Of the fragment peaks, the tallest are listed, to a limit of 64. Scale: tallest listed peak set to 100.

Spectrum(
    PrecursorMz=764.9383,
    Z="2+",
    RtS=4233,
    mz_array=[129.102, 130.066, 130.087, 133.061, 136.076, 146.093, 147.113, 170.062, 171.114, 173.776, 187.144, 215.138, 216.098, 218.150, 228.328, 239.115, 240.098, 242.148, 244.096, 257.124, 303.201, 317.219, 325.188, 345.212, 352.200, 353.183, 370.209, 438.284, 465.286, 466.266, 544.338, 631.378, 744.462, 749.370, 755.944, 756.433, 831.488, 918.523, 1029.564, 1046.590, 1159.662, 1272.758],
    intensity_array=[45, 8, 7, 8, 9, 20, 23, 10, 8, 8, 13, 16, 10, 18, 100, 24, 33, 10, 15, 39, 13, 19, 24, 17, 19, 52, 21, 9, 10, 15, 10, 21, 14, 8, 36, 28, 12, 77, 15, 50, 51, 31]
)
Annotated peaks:
918.523	y9
353.183	b3-NH3
1159.662	y11
1046.590	y10
129.102	y1-H2O
257.124	b2
755.944	precursor-H2O++
240.098	b2-NH3
1272.758	y12
756.433	precursor-NH3++
239.115	b2-H2O
147.113	y1
631.378	y6
370.209	b3
352.200	b3-H2O
317.219	y3
218.150	y2
1029.564	y10-NH3
466.266	b4-NH3
744.462	y7
831.488	y8
544.338	y5
242.148	internal QI
465.286	b4-H2O
216.098	internal QS
171.114	internal VA
130.087	y1-NH3
Proposed peptide: QQILQSSLSQVVAK
Certainty: 99%
Molecular formula: C66H117N19O22
Theoretical neutral mass: 1527.8621 Da
Error: -0.0 ppm
Explained intensity: 72%
Bond coverage: 11 of 13
Protein: PilC1 (pilC1, B6SE66)
Taxon: Kingella kingae
Observed mass: 1527.862 Da
Stretches of unproven order: Q10-V11

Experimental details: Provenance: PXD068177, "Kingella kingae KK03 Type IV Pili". Sampled organism(s): Kingella kingae PYKK081. Experimental condition: strain: KK03; genotype: wild type; material: purified type IV pili; medium: chocolate agar. For digestion, trypsin was used. Acquisition was done on Orbitrap Exploris 480.